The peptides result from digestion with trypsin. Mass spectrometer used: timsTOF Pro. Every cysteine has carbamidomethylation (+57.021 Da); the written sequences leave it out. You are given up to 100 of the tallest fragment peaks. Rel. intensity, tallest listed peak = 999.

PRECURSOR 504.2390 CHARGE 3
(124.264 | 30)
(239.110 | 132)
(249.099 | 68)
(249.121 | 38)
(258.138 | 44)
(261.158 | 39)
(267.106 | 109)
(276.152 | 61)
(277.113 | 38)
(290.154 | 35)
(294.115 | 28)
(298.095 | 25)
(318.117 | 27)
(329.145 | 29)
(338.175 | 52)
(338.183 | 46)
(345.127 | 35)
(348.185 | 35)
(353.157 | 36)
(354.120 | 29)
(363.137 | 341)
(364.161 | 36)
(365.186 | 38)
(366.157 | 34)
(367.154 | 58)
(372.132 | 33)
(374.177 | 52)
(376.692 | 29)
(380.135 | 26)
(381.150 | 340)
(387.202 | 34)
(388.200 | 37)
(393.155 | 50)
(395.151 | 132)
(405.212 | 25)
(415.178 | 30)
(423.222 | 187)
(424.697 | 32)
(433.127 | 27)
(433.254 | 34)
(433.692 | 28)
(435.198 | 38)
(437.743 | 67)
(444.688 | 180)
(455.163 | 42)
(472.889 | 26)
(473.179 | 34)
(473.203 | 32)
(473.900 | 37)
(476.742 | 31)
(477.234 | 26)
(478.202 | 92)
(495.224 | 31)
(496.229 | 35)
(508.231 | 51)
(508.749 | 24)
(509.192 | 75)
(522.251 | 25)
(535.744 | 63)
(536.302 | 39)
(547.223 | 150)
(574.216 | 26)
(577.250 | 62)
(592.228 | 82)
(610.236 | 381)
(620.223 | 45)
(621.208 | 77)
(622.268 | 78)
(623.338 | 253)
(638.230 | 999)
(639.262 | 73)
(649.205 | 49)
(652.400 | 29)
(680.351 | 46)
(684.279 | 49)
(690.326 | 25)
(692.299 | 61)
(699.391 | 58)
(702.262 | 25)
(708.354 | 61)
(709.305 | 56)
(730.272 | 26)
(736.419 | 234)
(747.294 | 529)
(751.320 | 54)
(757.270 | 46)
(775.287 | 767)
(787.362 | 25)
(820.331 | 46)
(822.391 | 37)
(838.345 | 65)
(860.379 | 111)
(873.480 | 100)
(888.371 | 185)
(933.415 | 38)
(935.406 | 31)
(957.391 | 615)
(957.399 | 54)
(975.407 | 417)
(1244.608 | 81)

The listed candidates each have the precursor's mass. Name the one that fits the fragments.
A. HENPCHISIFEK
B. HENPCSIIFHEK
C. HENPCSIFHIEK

Candidate A. b and y ions that find a matching peak: 15 for A, 9 for B and 9 for C.

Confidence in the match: 99%
Labelled peaks: 239.110 a2, 249.099 b2-H2O, 258.138 y2-H2O, 261.158 int IF, 267.106 b2, 276.152 y2, 298.095 int CH, 353.157 a3, 363.137 b3-H2O, 372.132 int NPC, 381.150 b3, 405.212 y3-H2O, 423.222 y3, 444.688 b7^2, 477.234 int SIFE, 478.202 b4, 508.231 int PCHI, 508.749 y8-NH3^2, 509.192 int NPCH, 535.744 b9-H2O^2, 536.302 y4, 610.236 a5, 620.223 b5-H2O, 621.208 b5-NH3, 623.338 y5, 638.230 b5, 736.419 y6, 747.294 a6, 757.270 b6-H2O, 775.287 b6, 860.379 a7, 873.480 y7, 888.371 b7, 957.399 b8-H2O, 975.407 b8, 1244.608 y10